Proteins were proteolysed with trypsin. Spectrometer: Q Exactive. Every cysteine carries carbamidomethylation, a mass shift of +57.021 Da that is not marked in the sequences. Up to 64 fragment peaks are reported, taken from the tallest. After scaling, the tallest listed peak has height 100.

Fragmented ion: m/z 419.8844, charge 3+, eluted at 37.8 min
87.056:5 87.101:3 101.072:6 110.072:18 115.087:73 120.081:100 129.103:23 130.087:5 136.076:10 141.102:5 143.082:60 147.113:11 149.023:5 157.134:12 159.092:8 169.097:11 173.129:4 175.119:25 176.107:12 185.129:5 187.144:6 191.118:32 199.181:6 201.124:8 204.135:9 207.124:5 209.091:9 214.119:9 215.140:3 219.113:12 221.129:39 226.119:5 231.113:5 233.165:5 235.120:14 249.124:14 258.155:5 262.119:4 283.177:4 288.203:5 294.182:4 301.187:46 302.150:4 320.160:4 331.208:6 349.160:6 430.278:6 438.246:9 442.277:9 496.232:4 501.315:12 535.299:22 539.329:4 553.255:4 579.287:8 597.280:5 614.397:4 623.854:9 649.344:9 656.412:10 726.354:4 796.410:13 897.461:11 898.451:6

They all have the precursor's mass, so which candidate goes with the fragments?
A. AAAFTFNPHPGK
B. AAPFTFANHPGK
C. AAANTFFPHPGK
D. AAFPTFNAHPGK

The peptide is AAAFTFNPHPGK (A). The b and y ions that match come to 10 for A, 5 for B, 7 for C and 5 for D.

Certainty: 99%
Fragment matches: 87.06 = imm N | 110.07 = imm H | 115.09 = a2 | 120.08 = imm F | 129.10 = y1-H2O | 130.09 = y1-NH3 | 143.08 = b2 | 147.11 = y1 | 191.12 = internal AF-CO | 204.14 = y2 | 207.12 = internal PH-CO | 214.12 = b3 | 219.11 = internal AF | 221.13 = internal FT-CO | 231.11 = internal FT-H2O | 235.12 = internal PH | 249.12 = internal FT | 262.12 = internal FN | 283.18 = y3-H2O | 301.19 = y3 | 302.15 = internal AFT-H2O | 320.16 = internal AFT | 349.16 = internal NPH | 438.25 = y4 | 496.23 = internal FNPH | 535.30 = y5 | 649.34 = y6 | 796.41 = y7 | 897.46 = y8